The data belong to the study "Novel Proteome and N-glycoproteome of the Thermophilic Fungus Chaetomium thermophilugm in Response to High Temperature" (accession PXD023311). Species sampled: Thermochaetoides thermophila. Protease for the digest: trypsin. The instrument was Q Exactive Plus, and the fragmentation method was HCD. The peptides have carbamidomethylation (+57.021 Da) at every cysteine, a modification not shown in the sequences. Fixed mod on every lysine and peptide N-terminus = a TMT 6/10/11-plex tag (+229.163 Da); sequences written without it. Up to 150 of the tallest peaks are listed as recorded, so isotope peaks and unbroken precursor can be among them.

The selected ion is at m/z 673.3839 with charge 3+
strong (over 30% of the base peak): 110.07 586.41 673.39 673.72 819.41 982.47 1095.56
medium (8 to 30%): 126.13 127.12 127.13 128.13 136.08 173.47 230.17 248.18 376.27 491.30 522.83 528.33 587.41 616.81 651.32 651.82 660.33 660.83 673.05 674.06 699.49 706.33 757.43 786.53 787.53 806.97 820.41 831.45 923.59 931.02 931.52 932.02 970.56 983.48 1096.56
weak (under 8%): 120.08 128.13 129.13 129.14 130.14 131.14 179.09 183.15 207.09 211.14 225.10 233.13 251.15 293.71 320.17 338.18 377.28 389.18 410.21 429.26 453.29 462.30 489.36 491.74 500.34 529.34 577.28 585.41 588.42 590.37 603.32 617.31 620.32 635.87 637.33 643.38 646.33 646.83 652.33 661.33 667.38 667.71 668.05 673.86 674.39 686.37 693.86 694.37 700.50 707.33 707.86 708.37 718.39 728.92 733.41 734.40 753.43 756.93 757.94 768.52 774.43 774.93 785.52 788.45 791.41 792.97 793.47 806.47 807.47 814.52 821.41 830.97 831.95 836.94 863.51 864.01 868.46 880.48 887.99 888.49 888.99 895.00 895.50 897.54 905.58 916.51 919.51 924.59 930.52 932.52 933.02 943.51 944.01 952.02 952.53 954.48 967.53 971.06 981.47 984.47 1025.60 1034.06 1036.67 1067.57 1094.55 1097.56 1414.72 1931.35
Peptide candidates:
1. SMEEIYLHSLPIK - confident, 99%
Modified residues: only the fixed ones
Calculated monoisotopic mass: 2017.1324 Da
Error: -1.2 ppm
Bond coverage: 10 of 12
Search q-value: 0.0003
Source protein: Small ribosomal subunit protein uS5 (CTHT_0047910, G0SAV4)
Measured neutral mass: 2017.130 Da
Peak labels: 110.07: imm. H, 126.13: reporter ion, 127.12: reporter ion, 127.13: reporter ion, 128.13: reporter ion, 128.13: reporter ion, 129.13: reporter ion, 129.14: reporter ion, 130.14: reporter ion, 131.14: reporter ion, 136.08: imm. Y, 183.15: int. LP-CO, 207.09: int. HS-H2O, 211.14: int. LP, 225.10: int. HS, 230.17: cleaved tag, 251.15: int. LH, 293.71: y3 2+, 320.17: int. LHS-H2O, 338.18: int. LHS, 376.27: y1, 377.28: y1 iso1, 453.29: y6-H2O 2+, 462.30: y6 2+, 489.36: y2, 577.28: b3, 586.41: y3, 587.41: y3 iso1, 588.42: y3 iso2, 616.81: b8 2+, 617.31: b8 2+ iso1, 651.32: b9-H2O 2+, 651.82: b9-H2O 2+ iso1, 652.33: b9-H2O 2+ iso2, 660.33: b9 2+, 660.83: b9 2+ iso1, 661.33: b9 2+ iso2, 667.38: prec-H2O 3+, 667.71: prec-H2O 3+ iso1, 668.05: prec-H2O 3+ iso2, 673.39: prec 3+, 673.72: prec 3+ iso1, 674.06: prec 3+ iso2, 674.39: prec 3+ iso3, 699.49: y4, 700.50: y4 iso1, 706.33: b4, 707.33: b4 iso1, 707.86: b10-H2O 2+, 708.37: b10-H2O 2+ iso1, 768.52: y5-H2O, 786.53: y5, 787.53: y5 iso1, 791.41: a5, 819.41: b5, 820.41: b5 iso1, 821.41: b5 iso2, 905.58: y6-H2O, 923.59: y6, 924.59: y6 iso1, 954.48: a6, 982.47: b6, 983.48: b6 iso1, 984.47: b6 iso2, 1036.67: y7, 1067.57: a7, 1095.56: b7, 1096.56: b7 iso1, 1097.56: b7 iso2, 1414.72: b10-H2O